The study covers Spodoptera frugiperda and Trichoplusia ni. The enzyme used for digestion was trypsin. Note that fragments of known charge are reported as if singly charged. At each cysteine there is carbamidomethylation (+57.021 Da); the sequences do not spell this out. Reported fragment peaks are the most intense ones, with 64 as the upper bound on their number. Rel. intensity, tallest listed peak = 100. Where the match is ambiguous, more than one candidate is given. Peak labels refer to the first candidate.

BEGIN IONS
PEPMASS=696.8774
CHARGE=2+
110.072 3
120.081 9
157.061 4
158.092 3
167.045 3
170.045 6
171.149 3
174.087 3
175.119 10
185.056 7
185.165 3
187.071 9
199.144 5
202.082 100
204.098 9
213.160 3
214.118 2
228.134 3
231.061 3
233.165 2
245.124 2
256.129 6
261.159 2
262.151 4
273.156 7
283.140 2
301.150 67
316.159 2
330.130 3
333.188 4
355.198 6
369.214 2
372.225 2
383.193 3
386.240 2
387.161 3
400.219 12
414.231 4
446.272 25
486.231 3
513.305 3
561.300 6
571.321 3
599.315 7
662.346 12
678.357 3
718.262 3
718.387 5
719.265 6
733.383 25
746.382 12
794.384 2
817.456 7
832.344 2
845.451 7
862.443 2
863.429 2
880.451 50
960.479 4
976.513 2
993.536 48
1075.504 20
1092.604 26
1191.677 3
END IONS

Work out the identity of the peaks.
b2 (202.08), b3 (301.15), y8 (880.45), y9 (993.54), y10 (1092.60), y4 (446.27), y7 (733.38), b4 (400.22), y6 (662.35), y1 (175.12), immonium F (120.08), a3 (273.16), b2-NH3 (185.06), y5 (561.30), internal-VV (199.14), y2 (262.15), y3 (333.19), a2 (174.09), internal-VV-CO (171.15), y11 (1191.68), internal-VL (213.16), b4-NH3 (383.19), internal-VL-CO (185.17), b5 (513.31), y1-NH3 (158.09), y8-NH3 (863.43), a4 (372.23), internal-LF-CO (233.17), internal-NV (214.12), b3-H2O (283.14), y2-NH3 (245.12), y3-NH3 (316.16), internal-LF (261.16), y9-NH3 (976.51), y8-H2O (862.44)

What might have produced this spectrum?
1) SNVVLFATDLASR (0.99)

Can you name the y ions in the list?
y1, y2, y3, y4, y5, y6, y7, y8, y9, y10 and y11.

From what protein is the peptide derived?
ATP-dependent RNA helicase (SFRICE_003850, A0A2H1VUX7, Spodoptera frugiperda), residues 347 to 359 (not unique: other genes encoding it, 3).

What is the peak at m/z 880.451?
The ion y8 accounts for m/z 880.451: the last 8 residues (FATDLASR), charge 1+.

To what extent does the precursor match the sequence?
The calculated m/z is 696.8777, so the error is -0.5 ppm.